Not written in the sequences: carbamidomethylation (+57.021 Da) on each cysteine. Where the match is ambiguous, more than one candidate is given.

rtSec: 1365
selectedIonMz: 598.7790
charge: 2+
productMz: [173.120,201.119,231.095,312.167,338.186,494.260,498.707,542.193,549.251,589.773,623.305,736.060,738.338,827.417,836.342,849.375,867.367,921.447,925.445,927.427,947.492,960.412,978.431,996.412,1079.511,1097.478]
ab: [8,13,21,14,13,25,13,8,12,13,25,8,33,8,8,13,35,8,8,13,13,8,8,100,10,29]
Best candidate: VTEEDEGVYR [fairly confident, 95%]
Mods: none; Theoretical neutral mass: 1195.5357 Da; Error: +6.5 ppm; Bonds covered: 5 of 9; Protein: Vascular endothelial growth factor receptor 1 (Flt1, P35969); Location: 722-731; Observed mass: 1195.543 Da; Stretches of unproven order: E6-V8, Y9-R10
Fragment annotation: 312.167 = y5++; 338.186 = y2; 549.251 = y9++; 589.773 = prec-H2O++; 623.305 = y5; 738.338 = y6; 849.375 = y7-H2O; 978.431 = y8-H2O; 996.412 = y8; 1097.478 = y9

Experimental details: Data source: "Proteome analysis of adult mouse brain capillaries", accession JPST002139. The sample material stems from Mus musculus. Experimental condition: time: adult. Proteins were digested with trypsin. Instrument = TripleTOF 5600.